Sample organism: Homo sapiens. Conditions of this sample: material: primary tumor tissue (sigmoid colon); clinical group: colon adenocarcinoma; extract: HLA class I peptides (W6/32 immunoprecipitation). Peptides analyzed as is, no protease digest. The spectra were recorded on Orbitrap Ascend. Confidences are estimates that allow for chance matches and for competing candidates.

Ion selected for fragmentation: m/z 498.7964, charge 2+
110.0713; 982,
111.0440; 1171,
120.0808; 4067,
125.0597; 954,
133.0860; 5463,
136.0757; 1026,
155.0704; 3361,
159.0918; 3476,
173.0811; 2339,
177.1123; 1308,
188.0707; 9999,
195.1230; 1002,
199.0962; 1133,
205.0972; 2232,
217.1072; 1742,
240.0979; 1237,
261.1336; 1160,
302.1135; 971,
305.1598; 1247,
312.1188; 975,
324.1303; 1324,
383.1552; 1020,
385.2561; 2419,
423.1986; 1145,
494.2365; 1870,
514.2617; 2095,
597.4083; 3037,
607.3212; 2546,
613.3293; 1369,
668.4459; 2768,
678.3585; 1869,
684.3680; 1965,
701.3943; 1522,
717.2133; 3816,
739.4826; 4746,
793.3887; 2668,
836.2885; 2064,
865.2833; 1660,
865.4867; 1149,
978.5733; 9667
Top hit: QEAAVIPRL
Confidence in the match: very high, 99%
PTMs: none; Theoretical neutral mass: 995.5764 Da; Explained intensity: 18%; Bond coverage: 5 of 8; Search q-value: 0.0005; Species: Homo sapiens
Fragment assignments: {"739.4826": "y7", "597.4083": "y5", "668.4459": "y6", "385.2561": "y3", "240.0979": "b2-18", "865.4867": "b8", "383.1552": "b4-17", "312.1188": "b3-17"}
Further peaks fit a co-eluting peptide: GEHVALANW (2+, m/z 498.75): y1 205.0972, b3 324.1303, b4 423.1986, b5 494.2365, b6 607.3212, b7 678.3585